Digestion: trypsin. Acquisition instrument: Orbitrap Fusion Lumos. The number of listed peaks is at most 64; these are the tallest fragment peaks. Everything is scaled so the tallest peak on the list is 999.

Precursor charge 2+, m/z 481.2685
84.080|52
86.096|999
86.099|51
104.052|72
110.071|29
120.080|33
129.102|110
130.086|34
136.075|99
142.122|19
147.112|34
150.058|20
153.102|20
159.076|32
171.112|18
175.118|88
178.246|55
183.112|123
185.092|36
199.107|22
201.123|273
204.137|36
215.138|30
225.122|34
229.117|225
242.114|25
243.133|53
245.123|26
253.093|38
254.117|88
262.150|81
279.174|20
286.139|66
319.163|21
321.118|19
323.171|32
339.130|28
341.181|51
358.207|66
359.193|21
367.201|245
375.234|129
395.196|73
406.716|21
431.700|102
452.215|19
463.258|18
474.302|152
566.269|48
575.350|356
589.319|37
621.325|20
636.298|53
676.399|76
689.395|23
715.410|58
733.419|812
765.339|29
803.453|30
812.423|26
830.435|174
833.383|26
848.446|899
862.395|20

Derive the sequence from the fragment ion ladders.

The precursor appears at m/z 481.2685 with charge 2+; its neutral mass is 960.522 Da.

y ladder (C-terminus first), start = water + proton (19.018):
y1 175.118: +156.100 = R
y2 262.150: +87.032 = S
y3 375.234: +113.084 = L/I
y4 474.302: +99.068 = V
y5 575.350: +101.048 = T
y6 676.399: +101.049 = T
y7 733.419: +57.020 = G
y8 848.446: +115.027 = D
MH+ - last y ion: 113.08 = L/I

b series, N-terminal residue first, counted from a proton (1.007):
b2 229.117: +228.110 = a gap, perhaps D + L/I, or E + V, or M + P
b3 286.139: +57.022 = G

Match: IDGTTVLSR, calculated mass 960.524 Da. The steps do not tell L from I, so the letters chosen there are not shown by the ladders.

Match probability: 99%
Identified fragments:
175.118 → y1
262.150 → y2
375.234 → y3
474.302 → y4
575.350 → y5
676.399 → y6
733.419 → y7
848.446 → y8
229.117 → b2
286.139 → b3
245.123 → y2-17
358.207 → y3-17
279.174 → y5-18^2+
715.410 → y7-18
830.435 → y8-18
201.123 → a2
159.076 → GT internal
359.193 → GTTV internal
86.096 → L/I immonium